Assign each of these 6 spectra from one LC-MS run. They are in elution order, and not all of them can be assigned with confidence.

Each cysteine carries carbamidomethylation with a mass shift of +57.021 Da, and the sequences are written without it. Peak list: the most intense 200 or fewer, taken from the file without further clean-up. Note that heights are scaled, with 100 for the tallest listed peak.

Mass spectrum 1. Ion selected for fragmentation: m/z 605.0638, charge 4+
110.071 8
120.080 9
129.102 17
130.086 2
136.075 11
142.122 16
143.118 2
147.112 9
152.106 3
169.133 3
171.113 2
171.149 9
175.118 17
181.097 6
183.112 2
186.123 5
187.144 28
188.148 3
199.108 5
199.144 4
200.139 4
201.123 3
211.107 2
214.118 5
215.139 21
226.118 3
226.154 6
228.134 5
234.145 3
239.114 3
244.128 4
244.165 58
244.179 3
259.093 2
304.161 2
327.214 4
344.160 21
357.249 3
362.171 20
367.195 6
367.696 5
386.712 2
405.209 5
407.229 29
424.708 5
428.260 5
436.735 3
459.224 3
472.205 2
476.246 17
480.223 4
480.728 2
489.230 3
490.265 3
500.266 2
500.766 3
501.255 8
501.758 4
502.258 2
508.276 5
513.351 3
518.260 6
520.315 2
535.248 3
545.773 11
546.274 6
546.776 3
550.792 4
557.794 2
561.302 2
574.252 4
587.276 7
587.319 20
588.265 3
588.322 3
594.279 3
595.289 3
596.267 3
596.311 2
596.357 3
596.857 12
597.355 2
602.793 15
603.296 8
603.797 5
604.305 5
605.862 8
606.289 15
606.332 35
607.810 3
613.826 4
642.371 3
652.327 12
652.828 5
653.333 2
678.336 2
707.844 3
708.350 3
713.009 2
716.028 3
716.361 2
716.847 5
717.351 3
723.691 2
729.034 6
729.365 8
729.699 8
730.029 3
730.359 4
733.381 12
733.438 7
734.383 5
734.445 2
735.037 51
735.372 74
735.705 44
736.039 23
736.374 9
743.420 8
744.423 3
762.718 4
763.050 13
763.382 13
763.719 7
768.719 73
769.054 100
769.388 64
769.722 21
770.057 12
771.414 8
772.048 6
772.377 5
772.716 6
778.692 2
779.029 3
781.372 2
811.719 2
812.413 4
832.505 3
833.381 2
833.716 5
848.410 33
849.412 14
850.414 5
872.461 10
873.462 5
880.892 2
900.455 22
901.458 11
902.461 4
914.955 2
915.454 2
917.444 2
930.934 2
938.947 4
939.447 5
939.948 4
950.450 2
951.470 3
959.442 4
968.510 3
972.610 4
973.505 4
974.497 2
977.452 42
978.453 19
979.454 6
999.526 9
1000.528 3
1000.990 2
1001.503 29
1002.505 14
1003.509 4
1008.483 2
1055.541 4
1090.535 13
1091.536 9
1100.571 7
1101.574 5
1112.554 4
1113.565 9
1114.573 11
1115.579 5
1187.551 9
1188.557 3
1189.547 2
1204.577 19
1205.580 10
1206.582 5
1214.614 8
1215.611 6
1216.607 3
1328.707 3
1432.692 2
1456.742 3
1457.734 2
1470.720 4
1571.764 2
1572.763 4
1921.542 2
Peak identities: y1 +R (175.118), y2 +E (304.161), y3 +T (405.209), y4 +A (476.246), y6 +KE (733.381), y6(2+) (367.195), y7 +D (848.410), y7(2+) (424.708), y8 +E (977.452), y8(2+) (489.230), y9 +L (1090.535), y9(2+) (545.773), y10 +N (1204.577), y10(2+) (602.793), y11(2+) +V (652.327), y12 +E (1432.692), y12(2+) (716.847), y13(2+) +E (781.372), y16(2+) +PAF (938.947), y17(3+) +R (678.336), y18(3+) +I (716.028), y19(3+) +G (735.037), y20(3+) +T (768.719), b2 +IT (215.139), b10(2+) (557.794), y5-H2O (587.276), y5-NH3 (588.265), y8-H2O (959.442), y8-H2O(2+) (480.223), y10-NH3 (1187.551), y10-NH3(2+) (594.279), y12-H2O(2+) (707.844), y17-NH3(2+) (1008.483), b9-NH3 (968.510), a2 (187.144), a3 (244.165), GI-CO internal (143.118), GI internal (171.113), VN-CO internal (186.123), NL-CO internal (200.139), VN internal (214.118), NL internal (228.134), DK internal (244.128), EE internal (259.093), GIR internal (327.214), TGIR internal (428.260), EEVN internal (472.205), PAFEE internal (574.252), Imm-F (120.080), a2 iso1 (188.148), y6(2+) iso1 (367.696), y8-H2O(2+) iso1 (480.728), y9(2+) iso1 (546.274), y9(2+) iso2 (546.776), y10(2+) iso1 (603.296), y10(2+) iso2 (603.797), y10(2+) iso3 (604.305), y11(2+) iso1 (652.828), y11(2+) iso2 (653.333), y12-H2O(2+) iso1 (708.350), y18(3+) iso1 (716.361), y12(2+) iso1 (717.351), y6 iso1 (734.383), y19(3+) iso1 (735.372), y19(3+) iso2 (735.705), y19(3+) iso3 (736.039), y20(3+) iso1 (769.054), y20(3+) iso2 (769.388), y20(3+) iso3 (769.722), y7 iso1 (849.412), y7 iso2 (850.414), y16(2+) iso1 (939.447), y16(2+) iso2 (939.948), y8 iso1 (978.453), y8 iso2 (979.454), y9 iso1 (1091.536), y10-NH3 iso1 (1188.557), y10 iso1 (1205.580), y10 iso2 (1206.582)
Top hit: ITGIRPAFEEVNLEDKEATER
Probability correct: 0.99
Calculated mass: 2416.2234 Da
Precursor mass error: +1.1 ppm
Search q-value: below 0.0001

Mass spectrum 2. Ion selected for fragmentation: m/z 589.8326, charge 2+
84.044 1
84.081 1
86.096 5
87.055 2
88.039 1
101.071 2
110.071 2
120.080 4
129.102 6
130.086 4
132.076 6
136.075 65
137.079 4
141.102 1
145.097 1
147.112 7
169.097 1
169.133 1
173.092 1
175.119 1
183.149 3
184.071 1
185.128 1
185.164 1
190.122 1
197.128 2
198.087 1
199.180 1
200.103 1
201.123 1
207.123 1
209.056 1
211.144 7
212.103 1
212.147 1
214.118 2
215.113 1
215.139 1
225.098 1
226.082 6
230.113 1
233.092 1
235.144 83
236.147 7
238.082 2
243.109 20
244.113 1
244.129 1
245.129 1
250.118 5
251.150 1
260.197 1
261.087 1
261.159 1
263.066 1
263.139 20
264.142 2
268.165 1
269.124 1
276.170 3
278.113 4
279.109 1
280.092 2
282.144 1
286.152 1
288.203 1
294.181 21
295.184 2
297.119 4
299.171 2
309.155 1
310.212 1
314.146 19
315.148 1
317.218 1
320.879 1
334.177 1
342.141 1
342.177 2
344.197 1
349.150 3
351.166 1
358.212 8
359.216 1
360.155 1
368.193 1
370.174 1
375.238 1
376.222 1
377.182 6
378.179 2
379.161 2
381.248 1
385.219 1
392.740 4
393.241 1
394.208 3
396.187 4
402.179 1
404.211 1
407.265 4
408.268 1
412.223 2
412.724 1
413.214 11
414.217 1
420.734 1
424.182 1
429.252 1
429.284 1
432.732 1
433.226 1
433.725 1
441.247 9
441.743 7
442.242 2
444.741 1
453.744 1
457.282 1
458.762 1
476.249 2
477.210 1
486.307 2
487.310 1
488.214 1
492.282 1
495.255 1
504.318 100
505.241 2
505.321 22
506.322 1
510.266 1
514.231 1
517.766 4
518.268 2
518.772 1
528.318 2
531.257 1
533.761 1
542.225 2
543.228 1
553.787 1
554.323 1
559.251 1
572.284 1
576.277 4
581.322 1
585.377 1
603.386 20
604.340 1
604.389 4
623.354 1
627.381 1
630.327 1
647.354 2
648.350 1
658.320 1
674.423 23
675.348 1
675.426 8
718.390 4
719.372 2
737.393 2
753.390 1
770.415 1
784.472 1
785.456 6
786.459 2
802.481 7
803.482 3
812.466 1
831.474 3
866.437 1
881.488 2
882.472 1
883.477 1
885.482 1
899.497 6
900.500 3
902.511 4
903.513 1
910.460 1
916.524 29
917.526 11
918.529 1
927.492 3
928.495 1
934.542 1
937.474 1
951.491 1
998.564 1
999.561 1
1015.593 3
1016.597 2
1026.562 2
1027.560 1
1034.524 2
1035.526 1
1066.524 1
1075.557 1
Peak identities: y1 +K (147.112), y2 +F (294.181), y3 +L (407.265), y4 +P (504.318), y5 +V (603.386), y6 +A (674.423), y7 +Q (802.481), y8 +N (916.524), y8(2+) (458.762), y9 +V (1015.593), b2 +YV (263.139), b3 +N (377.182), b4 +Q (505.241), b5 +A (576.277), b6 +V (675.348), b8 +PL (885.482), y1-H2O (129.102), y1-NH3 (130.086), y2-H2O (276.170), y4-H2O (486.307), y7-NH3 (785.456), y8-NH3 (899.497), y9-NH3 (998.564), b2-H2O (245.129), b3-NH3 (360.155), b4-NH3 (488.214), b5-NH3 (559.251), b6-NH3 (658.320), a2 (235.144), a6 (647.354), p-NH3(2+) (581.322), VP-CO internal (169.133), PL-CO internal (183.149), VP internal (197.128), QA internal (200.103), PL internal (211.144), VN internal (214.118), NQ-CO internal (215.113), NQ internal (243.109), LF internal (261.159), AVP internal (268.165), QAV internal (299.171), VPL internal (310.212), NQA internal (314.146), VNQ internal (342.177), PLF internal (358.212), AVPL internal (381.248), VNQA internal (413.214), VPLF internal (457.282), Imm-Q-NH3 (84.044), Imm-K-NH3 (84.081), Imm-L/I (86.096), Imm-N (87.055), Imm-Q (101.071), Imm-F (120.080), Imm-Y (136.075), Imm-Y iso1 (137.079), PL internal iso1 (212.147), a2 iso1 (236.147), NQ internal iso1 (244.113), b2 iso1 (264.142), y2 iso1 (295.184), NQA internal iso1 (315.148), PLF internal iso1 (359.216), y3 iso1 (408.268), VNQA internal iso1 (414.217), y4-H2O iso1 (487.310), y4 iso1 (505.321), y4 iso2 (506.322), y5 iso1 (604.389), y6 iso1 (675.426), y7-NH3 iso1 (786.459), y7 iso1 (803.482), y8-NH3 iso1 (900.500), y8 iso1 (917.526), y8 iso2 (918.529), y9-NH3 iso1 (999.561), y9 iso1 (1016.597)
Top hit: YVNQAVPLFK
Probability correct: 0.99
Calculated mass: 1177.6495 Da
Precursor mass error: +0.9 ppm
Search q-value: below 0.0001

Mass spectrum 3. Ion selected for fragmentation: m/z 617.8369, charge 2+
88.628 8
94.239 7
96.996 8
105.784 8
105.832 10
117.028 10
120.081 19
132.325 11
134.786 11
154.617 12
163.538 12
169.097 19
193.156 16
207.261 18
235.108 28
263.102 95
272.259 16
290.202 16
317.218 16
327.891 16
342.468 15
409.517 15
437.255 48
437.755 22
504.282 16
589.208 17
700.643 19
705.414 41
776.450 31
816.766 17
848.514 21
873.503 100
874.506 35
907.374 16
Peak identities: y3 +IGK (317.218), y7 (705.414), y8 +A (776.450), y9 +P (873.503), y9(2+) (437.255), b2 +FD (263.102), a2 (235.108), PA internal (169.097), Imm-F (120.081), y9(2+) iso1 (437.755), y9 iso1 (874.506)
Top hit: FDVPASVTTIGK
Probability correct: 0.90
Calculated mass: 1233.6605 Da
Precursor mass error: -1.0 ppm
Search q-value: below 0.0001

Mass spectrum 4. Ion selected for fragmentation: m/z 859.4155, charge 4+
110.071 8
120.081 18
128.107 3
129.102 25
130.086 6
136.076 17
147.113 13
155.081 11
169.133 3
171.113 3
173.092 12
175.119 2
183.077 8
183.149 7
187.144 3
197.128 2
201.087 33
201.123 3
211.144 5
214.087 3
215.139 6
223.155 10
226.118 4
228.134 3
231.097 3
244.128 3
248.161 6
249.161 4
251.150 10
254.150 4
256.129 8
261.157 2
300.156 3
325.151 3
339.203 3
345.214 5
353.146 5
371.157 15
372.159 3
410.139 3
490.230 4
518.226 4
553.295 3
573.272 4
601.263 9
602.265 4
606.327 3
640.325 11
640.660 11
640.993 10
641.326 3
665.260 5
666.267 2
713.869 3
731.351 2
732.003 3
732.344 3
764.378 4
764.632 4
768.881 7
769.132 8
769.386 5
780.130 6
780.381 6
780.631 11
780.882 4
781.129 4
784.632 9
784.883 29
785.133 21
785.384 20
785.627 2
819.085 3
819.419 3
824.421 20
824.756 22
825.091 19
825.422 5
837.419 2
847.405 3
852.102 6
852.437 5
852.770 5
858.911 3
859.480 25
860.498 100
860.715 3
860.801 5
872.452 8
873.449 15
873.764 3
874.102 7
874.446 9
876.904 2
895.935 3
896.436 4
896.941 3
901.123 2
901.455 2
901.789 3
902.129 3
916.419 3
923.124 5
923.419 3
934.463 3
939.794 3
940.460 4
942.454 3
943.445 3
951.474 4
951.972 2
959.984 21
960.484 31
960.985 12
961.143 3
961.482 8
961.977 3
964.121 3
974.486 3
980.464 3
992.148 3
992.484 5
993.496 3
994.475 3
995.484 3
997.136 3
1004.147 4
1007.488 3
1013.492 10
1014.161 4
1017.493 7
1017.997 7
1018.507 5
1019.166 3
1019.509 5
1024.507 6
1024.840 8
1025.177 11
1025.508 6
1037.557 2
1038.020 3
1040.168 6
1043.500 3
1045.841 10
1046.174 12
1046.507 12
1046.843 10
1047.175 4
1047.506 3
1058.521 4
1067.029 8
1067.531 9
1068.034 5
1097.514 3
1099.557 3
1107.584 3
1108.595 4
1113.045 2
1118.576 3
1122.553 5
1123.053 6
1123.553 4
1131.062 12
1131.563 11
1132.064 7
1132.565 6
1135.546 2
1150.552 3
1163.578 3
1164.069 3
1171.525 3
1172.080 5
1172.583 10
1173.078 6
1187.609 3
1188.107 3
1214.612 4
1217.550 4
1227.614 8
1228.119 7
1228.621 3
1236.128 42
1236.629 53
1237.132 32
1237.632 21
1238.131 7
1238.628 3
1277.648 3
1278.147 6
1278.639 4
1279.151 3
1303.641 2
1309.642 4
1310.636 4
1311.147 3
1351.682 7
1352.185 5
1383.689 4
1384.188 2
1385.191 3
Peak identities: y1 +K (147.113), y2 +T (248.161), y6 (606.327), y10 (1037.557), y11 +A (1108.595), y17(2+) (959.984), y17(3+) (640.325), y18(2+) +D (1017.493), y19(2+) +V (1067.029), y20(2+) +Q (1131.062), y21(2+) +L (1187.609), y22(2+) +P (1236.128), y22(3+) (824.421), y23(2+) +M(+15.99) (1309.642), y26(3+) +TDF (994.475), y27(3+) +G (1013.492), y28(3+) +P (1045.841), y28(4+) (784.632), b2 +EA (201.087), b3 +V (300.156), b28(3+) (1014.161), y1-H2O (129.102), y1-NH3 (130.086), y17-NH3(2+) (951.474), y19-NH3(2+) (1058.521), y20-NH3(2+) (1122.553), y22-NH3(2+) (1227.614), y23-CH4SO(2+) (1277.648), b2-H2O (183.077), a2 (173.092), PG internal (155.081), VP-CO internal (169.133), AV internal (171.113), PL-CO internal (183.149), VP internal (197.128), PL internal (211.144), QV internal (228.134), VPG internal (254.150), PGT internal (256.129), PLQ internal (339.203), PGTD internal (371.157), DFM(+15.99) internal (410.139), PGTDF internal (518.226), PLQVD internal (553.295), PGTDFM(+15.99) internal (665.260), Imm-F (120.081), Imm-Y (136.076), PGTD internal iso1 (372.159), y17(3+) iso1 (640.660), y17(3+) iso2 (640.993), y17(3+) iso3 (641.326), PGTDFM(+15.99) internal iso1 (666.267), y28(4+) iso1 (784.883), y28(4+) iso2 (785.133), y28(4+) iso3 (785.384), y22(3+) iso1 (824.756), y22(3+) iso2 (825.091), y22(3+) iso3 (825.422), y17-NH3(2+) iso1 (951.972), y17(2+) iso1 (960.484), y17(2+) iso2 (960.985), y17(2+) iso3 (961.482), y18(2+) iso1 (1017.997), y18(2+) iso2 (1018.507), y28(3+) iso1 (1046.174), y28(3+) iso2 (1046.507), y28(3+) iso3 (1046.843), y19(2+) iso1 (1067.531), y19(2+) iso2 (1068.034), y20-NH3(2+) iso1 (1123.053), y20-NH3(2+) iso2 (1123.553), y20(2+) iso1 (1131.563), y20(2+) iso2 (1132.064), y20(2+) iso3 (1132.565), y21(2+) iso1 (1188.107), y22-NH3(2+) iso1 (1228.119), y22-NH3(2+) iso2 (1228.621), y22(2+) iso1 (1236.629), y22(2+) iso2 (1237.132), y22(2+) iso3 (1237.632), y23-CH4SO(2+) iso1 (1278.147), y23-CH4SO(2+) iso2 (1278.639), y23-CH4SO(2+) iso3 (1279.151)
Top hit: EAVPGTDFM(+15.99)PLQVDYREQYAAAGRFPGGFTK
Probability correct: 0.99
Calculated mass: 3433.6401 Da
Precursor mass error: -2.1 ppm
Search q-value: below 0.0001

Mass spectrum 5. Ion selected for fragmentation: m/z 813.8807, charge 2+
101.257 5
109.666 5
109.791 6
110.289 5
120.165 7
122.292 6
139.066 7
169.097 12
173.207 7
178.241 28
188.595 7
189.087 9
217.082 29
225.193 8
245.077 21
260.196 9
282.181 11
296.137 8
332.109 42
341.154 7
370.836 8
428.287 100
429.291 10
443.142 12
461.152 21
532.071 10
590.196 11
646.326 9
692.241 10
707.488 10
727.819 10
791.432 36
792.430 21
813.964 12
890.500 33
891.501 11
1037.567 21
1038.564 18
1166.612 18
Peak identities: y2 +LK (260.196), y4 +PA (428.287), y7 +SFE (791.432), y8 +V (890.500), y9 +F (1037.567), y10 +E (1166.612), b2 +TD (217.082), b3 +D (332.109), b4 +E (461.152), b5 +E (590.196), b4-H2O (443.142), a2 (189.087), PA internal (169.097), DE internal (245.077), PAL internal (282.181), y4 iso1 (429.291), y7 iso1 (792.430), y8 iso1 (891.501), y9 iso1 (1038.564)
Top hit: TDDEEFVSFEPALK
Probability correct: 0.99
Calculated mass: 1625.7461 Da
Precursor mass error: +0.5 ppm
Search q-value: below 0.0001

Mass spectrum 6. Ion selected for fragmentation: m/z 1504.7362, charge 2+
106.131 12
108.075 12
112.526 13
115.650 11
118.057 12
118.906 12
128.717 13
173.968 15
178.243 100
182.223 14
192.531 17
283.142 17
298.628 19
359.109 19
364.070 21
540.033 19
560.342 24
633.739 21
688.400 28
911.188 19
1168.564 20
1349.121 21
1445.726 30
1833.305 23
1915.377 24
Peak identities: y5 (560.342), y6 +Q (688.400), y14 (1445.726)
Top hit: DLGLM(+15.99)ATTYGYVYVAQIAMGADQAQTLK
Probability correct: 0.50
Could also be: DLGLMATTYGYVYVAQIAM(+15.99)GADQAQTLK [0.05]; anything else [0.45]
The fragments leave the site open.

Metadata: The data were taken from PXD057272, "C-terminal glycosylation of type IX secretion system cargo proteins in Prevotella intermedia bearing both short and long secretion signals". The sample was sourced from Prevotella intermedia ATCC 25611 = DSM 20706. Experimental condition: strain: ATCC 25611; medium: brain-heart infusion and tryptic soy broth with hemin, vitamin K and cysteine; time: 24 h growth. Proteins were digested with trypsin. Mass spectrometer: Orbitrap Fusion Lumos.